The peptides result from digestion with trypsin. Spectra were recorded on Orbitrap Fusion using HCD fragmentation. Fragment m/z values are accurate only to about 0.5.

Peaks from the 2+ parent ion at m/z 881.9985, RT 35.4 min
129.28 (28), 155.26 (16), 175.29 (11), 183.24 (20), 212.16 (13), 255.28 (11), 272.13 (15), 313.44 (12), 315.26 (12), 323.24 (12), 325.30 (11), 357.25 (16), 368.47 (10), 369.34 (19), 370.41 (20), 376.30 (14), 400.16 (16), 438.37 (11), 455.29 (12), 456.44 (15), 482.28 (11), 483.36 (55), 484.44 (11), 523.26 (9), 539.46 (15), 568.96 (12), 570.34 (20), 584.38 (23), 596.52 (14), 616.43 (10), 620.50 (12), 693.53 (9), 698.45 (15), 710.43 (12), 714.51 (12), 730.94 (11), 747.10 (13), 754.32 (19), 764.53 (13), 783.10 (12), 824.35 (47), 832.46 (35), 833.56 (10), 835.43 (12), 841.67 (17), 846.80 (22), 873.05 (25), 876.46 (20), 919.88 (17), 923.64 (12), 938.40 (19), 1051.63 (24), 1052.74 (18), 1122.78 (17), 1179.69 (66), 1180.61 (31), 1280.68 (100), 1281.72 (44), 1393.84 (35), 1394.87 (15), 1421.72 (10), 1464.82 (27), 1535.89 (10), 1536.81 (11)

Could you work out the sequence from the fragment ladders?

The precursor sits at m/z 881.9985 with charge 2+, so the neutral mass is 1761.982 Da.

Take water plus a proton (19.018) as the start and read the y series from the C-terminus:
y1 175.29: +156.27 = R
y2 272.13: +96.84 = P
y? 596.52: +324.39 = a gap (residues unknown)
y? 710.43: +113.91 = N
y? 824.35: +113.92 = N
y? 923.64: +99.29 = V
y? 1051.63: +127.99 = K/Q
y? 1122.78: +71.15 = A
y? 1179.69: +56.91 = G
y? 1280.68: +100.99 = T
y? 1393.84: +113.16 = L/I
y? 1464.82: +70.98 = A
y? 1535.89: +71.07 = A
The gap from the last y ion to the whole peptide (MH+) is 227.10, which corresponds to a gap that may be A + R, or K/Q + V, or L/I + N (this step gives no order)

b series, read from the N-terminus, beginning at a proton (1.007):
b? 370.41: +369.40 = a gap (residues unknown)
b? 584.38: +213.97 = a gap that may be D + V, or L/I + T (this step gives no order)

So far the sequence reads [227.10]AALTGA(K/Q)VNN[324.39]PR, with masses in place of the unread parts. Any L could be I.

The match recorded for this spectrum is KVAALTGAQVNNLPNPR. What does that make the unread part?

Gap 227.10 -> KV (227.163)
Gap 324.39 -> LPN (324.180)
The whole peptide comes to 1761.985 Da, against 1761.982 measured.

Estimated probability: 99%
Identified fragments: 175.29 -> y1, 272.13 -> y2, 596.52 -> y5, 710.43 -> y6, 824.35 -> y7, 923.64 -> y8, 1051.63 -> y9, 1122.78 -> y10, 1179.69 -> y11, 1280.68 -> y12, 1393.84 -> y13, 1464.82 -> y14, 1535.89 -> y15, 370.41 -> b4, 584.38 -> b6, 255.28 -> y2-NH3, 455.29 -> a5, 483.36 -> y4 or b5, 873.05 -> prec-H2O^2, 1052.74 -> y9 M+1, 1180.61 -> y11 M+1, 1281.72 -> y12 M+1, 1394.87 -> y13 M+1, 1536.81 -> y15 M+1